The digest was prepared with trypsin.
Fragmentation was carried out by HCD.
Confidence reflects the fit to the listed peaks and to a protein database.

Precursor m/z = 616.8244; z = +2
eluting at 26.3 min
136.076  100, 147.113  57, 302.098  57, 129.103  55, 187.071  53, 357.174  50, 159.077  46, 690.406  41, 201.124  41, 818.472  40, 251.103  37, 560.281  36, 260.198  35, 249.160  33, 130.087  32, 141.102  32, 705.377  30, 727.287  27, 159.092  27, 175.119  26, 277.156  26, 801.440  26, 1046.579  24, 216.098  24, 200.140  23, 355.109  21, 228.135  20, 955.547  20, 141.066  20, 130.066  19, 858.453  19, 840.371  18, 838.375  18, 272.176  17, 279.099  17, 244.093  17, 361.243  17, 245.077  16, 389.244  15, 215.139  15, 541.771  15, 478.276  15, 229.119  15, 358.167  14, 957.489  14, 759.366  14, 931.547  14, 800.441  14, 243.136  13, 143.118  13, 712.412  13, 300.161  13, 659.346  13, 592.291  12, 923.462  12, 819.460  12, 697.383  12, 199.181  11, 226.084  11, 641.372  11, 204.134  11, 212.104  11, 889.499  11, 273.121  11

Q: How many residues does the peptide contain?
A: The peptide is 11 residues long.

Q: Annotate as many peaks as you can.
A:
147.113,y1
260.198,y2
361.243,y3
690.406,y6
818.472,y7
931.547,y8
1046.579,y9
187.071,b2
302.098,b3
129.103,y1-H2O
130.087,y1-NH3
800.441,y7-H2O
801.440,y7-NH3
159.077,a2

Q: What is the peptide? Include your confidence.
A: GEDIQSEITLK
Reliability: 0.99
Alternatives: nothing close

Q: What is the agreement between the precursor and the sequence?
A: The mass error is +3.8 ppm, as the calculated m/z is 616.8221.

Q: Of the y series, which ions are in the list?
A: y1, y2, y3, y6, y7, y8 and y9.